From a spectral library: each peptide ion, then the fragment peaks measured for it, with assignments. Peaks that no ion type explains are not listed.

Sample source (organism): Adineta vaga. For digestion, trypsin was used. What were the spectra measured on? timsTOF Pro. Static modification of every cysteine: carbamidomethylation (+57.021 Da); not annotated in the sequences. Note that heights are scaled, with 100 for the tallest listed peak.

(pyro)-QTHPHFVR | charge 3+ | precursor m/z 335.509
247.145 ... 12 "FV internal"; 274.192 ... 20 "y2+"; 322.150 ... 14 "a3+"; 328.187 ... 29 "y5++"; 350.140 ... 17 "b3+"; 404.226 ... 9 "y3-NH3+"
421.257 ... 100 "y3+"; 447.202 ... 13 "b4+"; 558.319 ... 41 "y4+"; 655.373 ... 21 "y5+"
Estimated confidence: high, 95%